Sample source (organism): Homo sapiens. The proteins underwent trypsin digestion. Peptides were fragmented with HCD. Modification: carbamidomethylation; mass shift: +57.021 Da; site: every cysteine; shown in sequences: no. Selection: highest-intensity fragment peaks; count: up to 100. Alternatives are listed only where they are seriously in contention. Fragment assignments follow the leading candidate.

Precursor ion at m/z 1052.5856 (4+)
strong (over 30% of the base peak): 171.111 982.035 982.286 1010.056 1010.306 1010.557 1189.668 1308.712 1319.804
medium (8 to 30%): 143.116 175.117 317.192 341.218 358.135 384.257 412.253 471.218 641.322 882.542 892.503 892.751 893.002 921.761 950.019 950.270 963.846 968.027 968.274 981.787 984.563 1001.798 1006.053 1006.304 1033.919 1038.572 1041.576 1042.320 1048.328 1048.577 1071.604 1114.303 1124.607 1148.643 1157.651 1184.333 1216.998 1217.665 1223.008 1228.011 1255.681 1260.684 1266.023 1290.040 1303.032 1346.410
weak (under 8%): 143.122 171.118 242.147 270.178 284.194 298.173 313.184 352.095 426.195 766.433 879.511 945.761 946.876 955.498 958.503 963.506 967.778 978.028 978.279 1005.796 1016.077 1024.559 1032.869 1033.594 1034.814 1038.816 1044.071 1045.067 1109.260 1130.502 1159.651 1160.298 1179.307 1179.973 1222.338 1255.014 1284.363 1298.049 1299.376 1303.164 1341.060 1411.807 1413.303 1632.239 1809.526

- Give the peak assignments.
  175.117: y1 +R | 317.192: y3 +AA | 882.542: y8 | 1319.804: y12 | 1148.643: y21++ | 879.511: y24+++ +AIR | 946.876: y26+++ +TT | 984.563: y27+++ +L | 1033.594: y28+++ +F | 1071.604: y29+++ +N | 1114.303: y30+++ +K | 1189.668: y32+++ +PE | 1228.011: y33+++ +D | 1266.023: y34+++ +N | 1308.712: y36+++ +GA | 981.787: y36++++ | 1346.410: y37+++ +L | 1010.056: y37++++ | 171.111: b2 +AV | 284.194: b3 +L | 341.218: b4 +G | 412.253: b5 +A | 641.322: b7 +ND | 1260.684: b24++ | 963.506: b27+++ +PRD | 1109.260: b31+++ | 1179.307: b33+++ +PI | 1216.998: b34+++ +L | 143.116: a2 | 384.257: a5 | 1048.328: precursor-NH3++++ | 242.147: int(LGA) | 270.178: int(VLG) | 358.135: int(GAND) | 963.846: b27+++ isotope | 982.035: y36++++ isotope | 982.286: y36++++ 2nd isotope | 1010.306: y37++++ isotope | 1010.557: y37++++ 2nd isotope | 1048.577: precursor-NH3++++ isotope

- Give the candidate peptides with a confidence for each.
  AVLGANDPEKNFLTTAIRPHGIFGPRDPQLVPILIEAAR (confidence 0.99)